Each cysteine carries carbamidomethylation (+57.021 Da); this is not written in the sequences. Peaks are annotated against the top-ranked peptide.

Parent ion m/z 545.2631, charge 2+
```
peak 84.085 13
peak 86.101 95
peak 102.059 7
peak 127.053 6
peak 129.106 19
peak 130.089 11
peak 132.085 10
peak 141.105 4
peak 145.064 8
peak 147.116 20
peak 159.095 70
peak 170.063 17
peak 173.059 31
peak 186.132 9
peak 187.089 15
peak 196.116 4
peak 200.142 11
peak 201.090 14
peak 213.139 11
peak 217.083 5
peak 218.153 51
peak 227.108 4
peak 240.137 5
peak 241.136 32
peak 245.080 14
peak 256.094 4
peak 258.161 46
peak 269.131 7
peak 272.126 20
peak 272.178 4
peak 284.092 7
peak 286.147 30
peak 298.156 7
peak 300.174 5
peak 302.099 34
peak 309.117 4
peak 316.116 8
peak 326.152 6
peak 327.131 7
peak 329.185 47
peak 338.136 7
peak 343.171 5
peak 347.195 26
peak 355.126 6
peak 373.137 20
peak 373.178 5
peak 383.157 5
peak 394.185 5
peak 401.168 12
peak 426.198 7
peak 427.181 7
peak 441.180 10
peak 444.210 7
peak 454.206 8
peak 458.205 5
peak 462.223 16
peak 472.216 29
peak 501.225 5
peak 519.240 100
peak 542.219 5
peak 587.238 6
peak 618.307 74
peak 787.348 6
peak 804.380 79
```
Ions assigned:
  218.153 y2 +AK
  347.195 y3 +E
  462.223 y4 +D
  519.240 y5 +G
  618.307 y6 +V
  804.380 y7 +W
  173.059 b2 +DG
  472.216 b4 +IW
  200.142 y2-18
  329.185 y3-18
  444.210 y4-18
  501.225 y5-18
  787.348 y7-17
  394.185 y7-17(2+)
  454.206 b4-18
  217.083 int. DE-28
  245.080 int. DE
  272.126 int. VGD
  272.178 int. IW-28
  300.174 int. IW
  302.099 int. GDE
  316.116 int. DEA
  373.137 int. GDEA
  401.168 int. VGDE
  458.205 int. WVGD
ID: DGIWVGDEAK, probability 99%
Modified residues: none; Elemental formula: C48H72N12O17; Calculated mass: 1088.5138 Da; Intensity explained: 53%; Precursor neutral mass: 1088.512 Da; Stretches of unproven order: D1-G2, A9-K10

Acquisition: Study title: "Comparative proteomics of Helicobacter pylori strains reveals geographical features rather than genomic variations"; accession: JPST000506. For digestion, trypsin was used.